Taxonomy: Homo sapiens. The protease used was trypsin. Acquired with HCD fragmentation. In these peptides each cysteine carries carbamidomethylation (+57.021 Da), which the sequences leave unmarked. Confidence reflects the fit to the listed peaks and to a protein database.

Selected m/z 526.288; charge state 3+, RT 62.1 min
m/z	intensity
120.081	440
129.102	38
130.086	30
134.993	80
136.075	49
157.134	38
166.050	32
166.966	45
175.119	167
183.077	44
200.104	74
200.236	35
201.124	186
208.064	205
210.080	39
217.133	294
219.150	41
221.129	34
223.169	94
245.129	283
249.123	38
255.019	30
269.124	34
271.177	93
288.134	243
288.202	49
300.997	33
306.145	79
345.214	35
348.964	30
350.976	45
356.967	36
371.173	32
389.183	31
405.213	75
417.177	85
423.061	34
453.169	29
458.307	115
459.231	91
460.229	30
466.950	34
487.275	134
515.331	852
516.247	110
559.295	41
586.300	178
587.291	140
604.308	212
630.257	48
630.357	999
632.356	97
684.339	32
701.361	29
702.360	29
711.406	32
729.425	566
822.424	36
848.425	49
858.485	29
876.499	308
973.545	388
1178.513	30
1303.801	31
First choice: AQGTFVPFVDGGILR [0.99]
Chemical formula: C73H113N19O20
Monoisotopic mass: 1575.8409 Da
Intensity explained: 75%
Bonds covered: 9 of 14
From protein: Acid phosphatase type 7 (ACP7, Q6ZNF0)
Location: 74-88
Species: Homo sapiens
Order not fixed by the main ion series: A1-Q2, G3-V6, G12-I13
Ion assignments: 120.081: imm(F), 175.119: y1, 183.077: b2-17, 200.104: b2, 217.133: int PF-28, 221.129: int TF-28, 245.129: int PF, 249.123: int TF, 271.177: y2-17, 288.134: int GTF-18, 288.202: y2, 306.145: int GTF, 405.213: int GTFV, 458.307: y4, 487.275: y9^2+, 515.331: y5, 516.247: int PFVDG, 586.300: b6-18, 604.308: b6, 630.357: y6, 684.339: b7-17, 701.361: b7, 729.425: y7, 848.425: b8, 858.485: y8-18, 876.499: y8, 973.545: y9